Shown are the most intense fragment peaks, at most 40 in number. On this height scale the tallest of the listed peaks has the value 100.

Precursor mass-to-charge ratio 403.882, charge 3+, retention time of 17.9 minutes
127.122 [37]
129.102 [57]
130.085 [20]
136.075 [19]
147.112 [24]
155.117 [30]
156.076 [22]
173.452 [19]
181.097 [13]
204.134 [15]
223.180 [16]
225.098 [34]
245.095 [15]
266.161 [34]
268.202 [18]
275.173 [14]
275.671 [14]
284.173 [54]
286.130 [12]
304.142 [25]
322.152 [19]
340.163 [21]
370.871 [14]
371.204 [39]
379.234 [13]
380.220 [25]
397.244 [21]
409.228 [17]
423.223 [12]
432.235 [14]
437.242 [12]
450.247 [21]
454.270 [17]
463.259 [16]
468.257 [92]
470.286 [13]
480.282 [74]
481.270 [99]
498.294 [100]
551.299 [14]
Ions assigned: 147.112 y1 +K, 284.173 y2 +H, 371.204 y3 +S, 468.257 y4 +P, 155.117 b1 +[Delta:H(2)C(2)]-K, 268.202 b2 +L, 397.244 b3 +E, 498.294 b4 +T, 129.102 y1-H2O, 130.085 y1-NH3, 266.161 y2-H2O, 450.247 y4-H2O, 379.234 b3-H2O, 380.220 b3-NH3, 480.282 b4-H2O, 481.270 b4-NH3, 127.122 a1, 225.098 int. SH, 245.095 int. PM[Oxidation], 304.142 int. PSH-H2O, 322.152 int. PSH
Proposed sequence: [Delta:H(2)C(2)]-KLETPM[Oxidation]PSHK
Probability correct: 85%
PTMs: an acetaldehyde adduct on the N-terminus and oxidation on M6
From protein: Acetate kinase (ackA, Q8RED7)

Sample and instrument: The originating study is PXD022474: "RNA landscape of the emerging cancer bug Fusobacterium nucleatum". The sample material stems from Fusobacterium nucleatum subsp. nucleatum ATCC 23726. Experimental condition: strain: ATCC 23726. enzyme=trypsin. Instrument = Orbitrap Fusion; fragmentation = HCD.